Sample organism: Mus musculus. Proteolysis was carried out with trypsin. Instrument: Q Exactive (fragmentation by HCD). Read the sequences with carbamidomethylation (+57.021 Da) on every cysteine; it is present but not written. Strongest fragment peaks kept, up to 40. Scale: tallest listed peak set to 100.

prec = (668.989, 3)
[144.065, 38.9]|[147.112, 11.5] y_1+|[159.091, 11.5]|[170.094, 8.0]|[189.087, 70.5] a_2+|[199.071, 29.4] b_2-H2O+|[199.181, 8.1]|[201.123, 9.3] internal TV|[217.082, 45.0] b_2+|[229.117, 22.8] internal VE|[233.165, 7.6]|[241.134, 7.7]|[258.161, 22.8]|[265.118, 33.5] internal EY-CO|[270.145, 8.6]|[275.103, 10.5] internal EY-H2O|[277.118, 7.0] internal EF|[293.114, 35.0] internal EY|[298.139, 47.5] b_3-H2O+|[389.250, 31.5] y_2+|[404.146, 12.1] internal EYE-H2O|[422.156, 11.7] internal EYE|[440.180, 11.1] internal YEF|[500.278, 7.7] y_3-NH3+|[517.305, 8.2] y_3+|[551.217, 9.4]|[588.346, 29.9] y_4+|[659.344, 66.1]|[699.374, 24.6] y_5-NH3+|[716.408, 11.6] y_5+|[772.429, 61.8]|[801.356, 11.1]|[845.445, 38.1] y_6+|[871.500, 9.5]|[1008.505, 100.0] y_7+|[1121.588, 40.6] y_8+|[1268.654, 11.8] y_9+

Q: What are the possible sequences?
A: DTVEYEFIYEQAQK(+114.04)K
Match probability: 0.99
Alternatives: n/a

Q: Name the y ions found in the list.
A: y1, y2, y3, y4, y5, y6, y7, y8 and y9.

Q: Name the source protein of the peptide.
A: E3 ubiquitin-protein ligase RNF213 (Rnf213, E9Q555), residues 430 to 444.